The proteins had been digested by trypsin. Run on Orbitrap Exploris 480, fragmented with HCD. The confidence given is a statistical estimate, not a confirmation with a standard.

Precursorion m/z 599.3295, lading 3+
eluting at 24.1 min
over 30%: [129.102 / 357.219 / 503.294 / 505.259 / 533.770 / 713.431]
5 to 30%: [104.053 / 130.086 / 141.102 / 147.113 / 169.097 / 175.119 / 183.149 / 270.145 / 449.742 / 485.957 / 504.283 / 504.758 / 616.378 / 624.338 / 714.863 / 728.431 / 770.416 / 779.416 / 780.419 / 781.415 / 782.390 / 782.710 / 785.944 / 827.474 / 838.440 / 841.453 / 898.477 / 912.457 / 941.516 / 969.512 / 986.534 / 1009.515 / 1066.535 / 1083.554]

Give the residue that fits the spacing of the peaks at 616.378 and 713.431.
A gap of 97.053 fits proline (P), residue mass 97.053.

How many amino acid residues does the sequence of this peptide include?
It contains 17 residues.

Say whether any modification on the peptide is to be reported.
Nope.

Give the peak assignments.
- y6, 713.431
- y4, 503.294
- y6^2+, 357.219
- b11-NH3^2+, 533.770
- b10, 969.512
- b9, 898.477
- b11, 1083.554
- b11-NH3, 1066.535
- y5, 616.378
- y7, 827.474
- y1, 175.119
- b8, 841.453
- b9^2+, 449.742
- b7, 770.416
- a10, 941.516

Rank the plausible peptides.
{"EGLRNVTAGANPISLQR": 0.99}

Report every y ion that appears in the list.
y1, y4, y5, y6 and y7.

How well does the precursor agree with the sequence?
The calculated m/z is 599.3306, so the error is -1.9 ppm.

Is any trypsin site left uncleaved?
Total missed: 1 (after R4).